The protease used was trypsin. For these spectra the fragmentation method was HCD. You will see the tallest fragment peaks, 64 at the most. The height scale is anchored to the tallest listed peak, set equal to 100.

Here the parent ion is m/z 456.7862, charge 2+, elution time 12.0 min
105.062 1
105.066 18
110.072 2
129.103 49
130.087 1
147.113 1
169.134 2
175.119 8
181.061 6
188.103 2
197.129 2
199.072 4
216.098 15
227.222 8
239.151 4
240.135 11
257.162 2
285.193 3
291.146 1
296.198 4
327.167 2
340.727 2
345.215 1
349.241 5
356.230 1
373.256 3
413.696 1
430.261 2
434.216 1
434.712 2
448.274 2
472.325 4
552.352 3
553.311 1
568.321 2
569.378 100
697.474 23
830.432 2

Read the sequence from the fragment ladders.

The precursor is at m/z 456.7862, its charge is 2+, and its neutral mass is 911.558 Da.

From a start of water plus a proton (19.018), the y ions read from the C-terminal end:
y1 175.119: +156.101 = R
y3 373.256: +198.137 = possibly V + V
y4 472.325: +99.069 = V
y5 569.378: +97.053 = P
y6 697.474: +128.096 = K
Last y ion to MH+: 215.09 = a gap that could be N + T, or Q + S

That gives [gap 215.09]KPV[gap 198.137]R; these steps do not settle the rest.

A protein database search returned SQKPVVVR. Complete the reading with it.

Gap 215.09 -> SQ (215.091)
Gap 198.137 -> VV (198.137)
The peptide's calculated mass is 911.555 Da.

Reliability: 99%
Ions assigned:
m/z 169.13: int PV-CO
m/z 175.12: y1
m/z 188.10: a2
m/z 197.13: int PV
m/z 199.07: b2-NH3
m/z 216.10: b2
m/z 257.16: y2-NH3
m/z 285.19: y5(2+)
m/z 296.20: int PVV
m/z 327.17: b3-NH3
m/z 340.73: y6-NH3(2+)
m/z 349.24: y6(2+)
m/z 356.23: y3-NH3
m/z 373.26: y3
m/z 448.27: precursor-NH3(2+)
m/z 472.33: y4
m/z 552.35: y5-NH3
m/z 569.38: y5
m/z 697.47: y6